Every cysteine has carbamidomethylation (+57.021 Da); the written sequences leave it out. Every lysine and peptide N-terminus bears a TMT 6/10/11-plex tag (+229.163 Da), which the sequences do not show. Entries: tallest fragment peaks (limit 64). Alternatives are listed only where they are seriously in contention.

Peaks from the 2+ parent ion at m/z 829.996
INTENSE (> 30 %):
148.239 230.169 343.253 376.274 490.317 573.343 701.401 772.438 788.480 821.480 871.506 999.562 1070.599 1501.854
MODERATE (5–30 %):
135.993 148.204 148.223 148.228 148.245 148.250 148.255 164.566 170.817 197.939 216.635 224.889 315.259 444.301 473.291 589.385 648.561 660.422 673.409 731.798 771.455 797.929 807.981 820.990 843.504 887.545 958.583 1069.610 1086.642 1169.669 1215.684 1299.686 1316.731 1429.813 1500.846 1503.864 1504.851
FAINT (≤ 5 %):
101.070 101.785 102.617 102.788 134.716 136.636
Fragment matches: 101.070 imm Q, 230.169 intact tag, 315.259 a1, 343.253 b1, 376.274 y1, 444.301 b2, 473.291 y2-NH3, 490.317 y2, 573.343 b3, 589.385 y3, 660.422 y4, 673.409 a4, 701.401 b4, 771.455 y5-NH3, 772.438 b5, 788.480 y5, 820.990 precursor-H2O++, 821.480 precursor-NH3++, 871.506 b6, 887.545 y6, 958.583 y7, 999.562 b7, 1069.610 y8-NH3, 1070.599 b8, 1086.642 y8, 1169.669 b9, 1215.684 y9, 1316.731 y10
Candidate: LTEQAVQAVNK (0.99)
Formula: C67[13C]8H129N17[15N]2O22; Monoisotopic mass: 1657.9769 Da; Bonds covered: 10 of 10; Protein: Serine/threonine-protein phosphatase CPPED1 (CPPED1, A0ABI7WIN5); Residues: 67-77; Organism: Felis catus; Precursor neutral mass: 1657.977 Da; Residues whose order the peaks leave open: none

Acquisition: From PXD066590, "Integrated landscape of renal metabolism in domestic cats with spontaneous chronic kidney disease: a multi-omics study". Sample species: Felis catus. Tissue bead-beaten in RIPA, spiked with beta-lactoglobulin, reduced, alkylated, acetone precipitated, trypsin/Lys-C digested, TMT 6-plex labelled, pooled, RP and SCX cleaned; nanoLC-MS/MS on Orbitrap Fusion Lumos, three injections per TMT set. Recorded for this sample: material: kidney cortex. The digest was prepared with trypsin. These spectra were measured on Orbitrap Fusion Lumos.